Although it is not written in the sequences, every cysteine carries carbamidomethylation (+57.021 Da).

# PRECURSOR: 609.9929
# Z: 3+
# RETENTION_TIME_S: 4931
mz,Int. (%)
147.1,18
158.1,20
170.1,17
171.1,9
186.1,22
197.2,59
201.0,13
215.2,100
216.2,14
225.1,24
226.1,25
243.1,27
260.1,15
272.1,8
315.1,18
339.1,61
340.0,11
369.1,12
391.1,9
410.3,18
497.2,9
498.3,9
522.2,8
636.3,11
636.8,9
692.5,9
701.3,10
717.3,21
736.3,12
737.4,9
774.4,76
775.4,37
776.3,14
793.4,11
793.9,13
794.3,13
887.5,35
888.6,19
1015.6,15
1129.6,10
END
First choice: EINAEAANKLGPTQMLK
Probability: 99%
Modified residues: none
Theoretical neutral mass: 1826.9560 Da
Share of listed intensity explained: 60%
Backbone bonds with an ion: 12 of 16
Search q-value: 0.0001
Source protein: BPI fold-containing family B member 1 (Bpifb1, Q61114)
Precursor neutral mass: 1826.957 Da
Fragment matches: 147.1 is y1, 215.2 is a2, 225.1 is b2-H2O, 243.1 is b2, 260.1 is y2, 339.1 is b3-H2O or y9+++, 391.1 is y3, 636.3 is y12++, 701.3 is y13++, 717.3 is y6, 736.3 is y14++, 774.4 is y7, 775.4 is y7 M+1, 793.9 is y15++, 887.5 is y8, 888.6 is y8 M+1, 1015.6 is y9, 1129.6 is y10

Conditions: The sample was obtained from Mus musculus. Proteolysis: trypsin. The fragment scans are low resolution (about ±0.5 m/z).